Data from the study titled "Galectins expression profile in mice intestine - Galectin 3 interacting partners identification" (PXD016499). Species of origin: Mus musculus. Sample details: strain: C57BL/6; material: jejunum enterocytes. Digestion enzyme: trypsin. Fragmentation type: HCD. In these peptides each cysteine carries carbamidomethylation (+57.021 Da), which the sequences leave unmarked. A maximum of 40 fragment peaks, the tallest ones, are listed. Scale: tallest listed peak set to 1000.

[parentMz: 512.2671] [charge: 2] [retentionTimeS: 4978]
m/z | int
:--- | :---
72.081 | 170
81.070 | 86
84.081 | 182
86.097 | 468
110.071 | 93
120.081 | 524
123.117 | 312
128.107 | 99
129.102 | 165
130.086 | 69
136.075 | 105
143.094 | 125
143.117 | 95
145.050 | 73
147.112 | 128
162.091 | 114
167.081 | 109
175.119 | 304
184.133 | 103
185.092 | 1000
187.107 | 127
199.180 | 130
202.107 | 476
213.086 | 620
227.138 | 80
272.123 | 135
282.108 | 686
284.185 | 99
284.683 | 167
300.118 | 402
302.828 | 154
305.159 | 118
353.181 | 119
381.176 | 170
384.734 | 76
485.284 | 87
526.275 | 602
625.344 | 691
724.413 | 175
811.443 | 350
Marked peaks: [(175.119, "y1"), (526.275, "y4"), (625.344, "y5"), (724.413, "y6"), (811.443, "y7"), (213.086, "b2"), (300.118, "b3"), (305.159, "y2-NH3"), (282.108, "b3-H2O"), (381.176, "b4-H2O"), (185.092, "a2"), (272.123, "a3"), (187.107, "int. SV"), (72.081, "immonium V"), (120.081, "immonium F")]
Proposed sequence: (+26.02)-DASVVGFFR
Assignment confidence: 0.85
Calculated mass: 1022.5185 Da
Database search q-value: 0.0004
Protein: Protein disulfide-isomerase A3 (Pdia3, P27773)
Protein positions: 153-161
Organism: Mus musculus
Observed mass: 1022.520 Da
Order not fixed by the main ion series: D1-A2, G6-F8